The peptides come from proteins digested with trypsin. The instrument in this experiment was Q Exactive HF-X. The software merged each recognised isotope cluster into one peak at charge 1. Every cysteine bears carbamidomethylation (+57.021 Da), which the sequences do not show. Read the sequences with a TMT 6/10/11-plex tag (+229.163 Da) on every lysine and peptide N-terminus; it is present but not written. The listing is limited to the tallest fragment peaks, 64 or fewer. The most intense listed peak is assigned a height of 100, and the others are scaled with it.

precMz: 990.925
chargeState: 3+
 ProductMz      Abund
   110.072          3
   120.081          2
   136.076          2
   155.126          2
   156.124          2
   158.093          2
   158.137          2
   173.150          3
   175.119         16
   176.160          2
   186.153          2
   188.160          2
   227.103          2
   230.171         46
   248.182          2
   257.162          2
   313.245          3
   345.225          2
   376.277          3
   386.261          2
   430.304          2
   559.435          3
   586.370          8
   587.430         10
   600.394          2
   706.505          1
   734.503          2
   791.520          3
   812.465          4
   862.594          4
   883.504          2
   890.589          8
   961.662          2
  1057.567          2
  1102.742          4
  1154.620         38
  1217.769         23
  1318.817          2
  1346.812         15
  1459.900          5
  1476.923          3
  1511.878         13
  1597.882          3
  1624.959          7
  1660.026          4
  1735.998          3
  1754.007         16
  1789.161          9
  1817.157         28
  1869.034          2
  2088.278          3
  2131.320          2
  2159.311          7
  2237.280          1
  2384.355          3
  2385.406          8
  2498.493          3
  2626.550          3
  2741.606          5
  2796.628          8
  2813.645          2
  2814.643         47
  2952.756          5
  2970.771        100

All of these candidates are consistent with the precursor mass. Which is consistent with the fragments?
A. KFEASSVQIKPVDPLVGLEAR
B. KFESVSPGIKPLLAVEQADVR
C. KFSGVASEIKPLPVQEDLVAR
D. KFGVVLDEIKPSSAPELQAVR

Selected: D, KFGVVLDEIKPSSAPELQAVR. Matched ions (b and y): 6 for A, 6 for B, 8 for C and 27 for D.

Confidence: 99%
Assigned peaks: imm F = 120.081; y1-17 = 158.093; y1 = 175.119; internal PE = 227.103; tag ion = 230.171; y2-17 = 257.162; y3 = 345.225; a1 = 559.435; y5 = 586.370; b1 = 587.430; internal EIK = 600.394; a2 = 706.505; b2 = 734.503; b3 = 791.520; y7 = 812.465; a4 = 862.594; y8 = 883.504; b4 = 890.589; y10 = 1057.567; b6 = 1102.742; y11 = 1154.620; b7 = 1217.769; a8 = 1318.817; b8 = 1346.812; b9 = 1459.900; y12 = 1511.878; y13 = 1624.959; y14-18 = 1735.998; y14 = 1754.007; a10 = 1789.161; b10 = 1817.157; y15 = 1869.034; b13 = 2088.278; a14 = 2131.320; b14 = 2159.311; y19 = 2237.280; y20 = 2384.355; b16 = 2385.406; b17 = 2498.493; b18 = 2626.550; p = 2970.771